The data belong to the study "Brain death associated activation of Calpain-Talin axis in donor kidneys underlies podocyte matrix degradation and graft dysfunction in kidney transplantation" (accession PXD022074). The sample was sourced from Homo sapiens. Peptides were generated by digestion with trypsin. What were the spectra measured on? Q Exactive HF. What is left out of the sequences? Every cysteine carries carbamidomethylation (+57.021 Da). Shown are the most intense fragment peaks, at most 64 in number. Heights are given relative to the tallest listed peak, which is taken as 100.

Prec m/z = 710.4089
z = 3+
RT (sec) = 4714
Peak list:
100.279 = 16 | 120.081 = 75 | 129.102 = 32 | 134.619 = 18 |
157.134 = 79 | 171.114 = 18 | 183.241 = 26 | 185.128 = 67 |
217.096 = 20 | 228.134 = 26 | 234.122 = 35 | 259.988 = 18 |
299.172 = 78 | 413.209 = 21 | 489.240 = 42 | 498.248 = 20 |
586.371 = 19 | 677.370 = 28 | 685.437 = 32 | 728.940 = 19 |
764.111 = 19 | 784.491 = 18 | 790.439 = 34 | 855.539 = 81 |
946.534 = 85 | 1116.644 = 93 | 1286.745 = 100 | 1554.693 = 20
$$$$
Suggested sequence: LANFGGLAVGLGLGVLAEMAKK
How sure: 0.90
Runners-up: n/a
Mods: none
Chemical formula: C97H165N25O26S
Theoretical neutral mass: 2128.2078 Da
Matched intensity: 64%
Backbone bonds with an ion: 8 of 21
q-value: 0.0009
Taxon: Homo sapiens
Assigned peaks: y13 at 1286.745 | y11 at 1116.644 | y9 at 946.534 | a2 at 157.134 | b3 at 299.172 | imm(F) at 120.081 | b2 at 185.128 | y7 at 790.439 | y1-H2O at 129.102 | y6 at 677.370 | int(GGL) at 228.134 | y15 2+ at 728.940 | int(GL) at 171.114